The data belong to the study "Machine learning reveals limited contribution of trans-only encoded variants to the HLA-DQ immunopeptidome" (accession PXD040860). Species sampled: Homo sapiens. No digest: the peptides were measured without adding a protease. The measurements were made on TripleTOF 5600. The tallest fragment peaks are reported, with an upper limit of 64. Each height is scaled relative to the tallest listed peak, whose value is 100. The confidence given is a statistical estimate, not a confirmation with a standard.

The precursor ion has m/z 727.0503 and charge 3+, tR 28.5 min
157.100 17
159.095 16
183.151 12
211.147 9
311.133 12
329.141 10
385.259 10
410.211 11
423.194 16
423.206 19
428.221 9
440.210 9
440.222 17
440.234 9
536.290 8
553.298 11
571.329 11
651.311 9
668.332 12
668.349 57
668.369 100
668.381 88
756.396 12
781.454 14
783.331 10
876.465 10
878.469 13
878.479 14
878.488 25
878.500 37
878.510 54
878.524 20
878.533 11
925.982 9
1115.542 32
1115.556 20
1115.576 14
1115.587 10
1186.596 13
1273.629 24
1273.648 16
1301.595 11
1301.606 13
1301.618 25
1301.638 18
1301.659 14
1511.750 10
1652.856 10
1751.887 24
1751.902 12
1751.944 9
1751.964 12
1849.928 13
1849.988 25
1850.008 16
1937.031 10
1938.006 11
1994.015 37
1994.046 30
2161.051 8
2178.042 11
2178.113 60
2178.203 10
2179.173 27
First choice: SPGSVVFRNGNWPIPGERIP (high, 99%)
Mods: none; Monoisotopic mass: 2178.1334 Da; Precursor error: -2.0 ppm; Cleavages seen: 10 of 19; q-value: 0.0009; Taxon: Homo sapiens
Peak assignments: y3 385.259; y5 571.329; y6 668.369; y7 781.454; y8 878.510; y14 1652.856; y15 1751.944; y15^2 876.465; y17 1938.006; b4 329.141; b5 428.221; b11 1115.556; b12 1301.638; b12^2 651.311; b14 1511.750; b14^2 756.396; b4-18 311.133; b5-18 410.211; a2 157.100; a12 1273.648; int. PGER 440.222